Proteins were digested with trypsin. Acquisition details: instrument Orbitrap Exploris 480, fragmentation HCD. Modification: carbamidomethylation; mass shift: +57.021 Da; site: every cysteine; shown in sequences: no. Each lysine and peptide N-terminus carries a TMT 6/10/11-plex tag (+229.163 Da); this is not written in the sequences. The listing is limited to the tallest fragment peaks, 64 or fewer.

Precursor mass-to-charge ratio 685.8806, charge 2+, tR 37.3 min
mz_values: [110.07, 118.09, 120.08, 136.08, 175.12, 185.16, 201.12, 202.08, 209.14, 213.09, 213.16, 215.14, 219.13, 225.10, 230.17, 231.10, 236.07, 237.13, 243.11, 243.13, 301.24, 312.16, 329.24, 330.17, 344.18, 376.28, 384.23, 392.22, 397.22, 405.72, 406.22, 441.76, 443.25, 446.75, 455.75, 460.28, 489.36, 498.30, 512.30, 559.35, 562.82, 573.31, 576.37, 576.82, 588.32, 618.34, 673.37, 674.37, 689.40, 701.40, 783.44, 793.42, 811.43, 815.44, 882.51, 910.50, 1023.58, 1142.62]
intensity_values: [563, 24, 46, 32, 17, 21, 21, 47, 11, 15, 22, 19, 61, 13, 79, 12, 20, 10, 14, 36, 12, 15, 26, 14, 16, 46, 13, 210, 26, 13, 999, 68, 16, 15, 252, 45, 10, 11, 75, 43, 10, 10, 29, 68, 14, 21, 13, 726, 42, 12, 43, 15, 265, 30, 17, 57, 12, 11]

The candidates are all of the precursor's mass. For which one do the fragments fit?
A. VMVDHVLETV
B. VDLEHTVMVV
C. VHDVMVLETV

Option: A; peptide: VMVDHVLETV. In terms of matched b and y ions, the counts are 13 for A, 4 for B and 10 for C.

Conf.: secure, 99%
Matched peaks: imm(H) 110.07; y1 118.09; VL-CO internal 185.16; y2-H2O 201.12; HV-CO internal 209.14; ET-H2O internal 213.09; VL internal 213.16; LE-CO internal 215.14; y2 219.13; whole tag 230.17; ET internal 231.10; HV internal 237.13; LE internal 243.13; a1 301.24; b1 329.24; y3-H2O 330.17; LET internal 344.18; b5-H2O²⁺ 397.22; b5²⁺ 406.22; y4-H2O 443.25; b6-H2O²⁺ 446.75; b6²⁺ 455.75; b2 460.28; b7²⁺ 512.30; b3 559.35; b8²⁺ 576.82; b9-H2O²⁺ 618.34; b4 674.37; a5 783.44; b5-H2O 793.42; b5 811.43; a6 882.51; b6 910.50; b7 1023.58